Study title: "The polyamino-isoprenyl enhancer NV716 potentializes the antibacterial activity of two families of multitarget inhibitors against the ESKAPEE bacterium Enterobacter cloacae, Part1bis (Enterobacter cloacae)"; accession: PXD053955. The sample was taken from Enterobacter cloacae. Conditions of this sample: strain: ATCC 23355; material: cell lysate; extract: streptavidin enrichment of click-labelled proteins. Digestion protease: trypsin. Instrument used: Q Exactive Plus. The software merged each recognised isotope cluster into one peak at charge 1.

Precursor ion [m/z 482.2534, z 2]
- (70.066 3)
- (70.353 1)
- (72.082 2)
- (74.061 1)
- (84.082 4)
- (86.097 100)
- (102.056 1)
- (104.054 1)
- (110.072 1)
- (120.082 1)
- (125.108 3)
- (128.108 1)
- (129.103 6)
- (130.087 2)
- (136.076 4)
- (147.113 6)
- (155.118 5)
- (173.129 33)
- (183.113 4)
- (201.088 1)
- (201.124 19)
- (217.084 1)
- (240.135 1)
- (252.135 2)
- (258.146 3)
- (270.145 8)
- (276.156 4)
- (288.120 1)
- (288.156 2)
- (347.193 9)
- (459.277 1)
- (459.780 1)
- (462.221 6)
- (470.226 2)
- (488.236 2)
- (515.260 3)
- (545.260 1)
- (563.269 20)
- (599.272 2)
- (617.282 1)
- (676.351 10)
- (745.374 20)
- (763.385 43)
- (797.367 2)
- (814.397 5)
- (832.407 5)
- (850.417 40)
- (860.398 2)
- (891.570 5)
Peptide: LSSLTDAEK
Est. probability: 99%
Close rivals: none
Formula: C40H70N10O17
Calculated mass: 962.4920 Da
Mass error: +0.2 ppm
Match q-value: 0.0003
Precursor neutral mass: 962.492 Da
Order not fixed by the main ion series: none
Peaks accounted for: 86.097 [imm L/I], 763.385 [y7], 850.417 [y8], 173.129 [a2], 563.269 [y5], 745.374 [y7-H2O], 201.124 [b2], 676.351 [y6], 347.193 [y3], 270.145 [b3-H2O], 147.113 [y1], 462.221 [y4], 129.103 [y1-H2O], 832.407 [y8-H2O], 276.156 [y2], 84.082 [imm K-NH3], 183.113 [b2-H2O], 258.146 [y2-H2O], 130.087 [y1-NH3], 288.156 [b3], 288.120 [internal TDA], 201.088 [internal AE], 217.084 [internal TD], 545.260 [y5-H2O], 102.056 [imm E], 74.061 [imm T]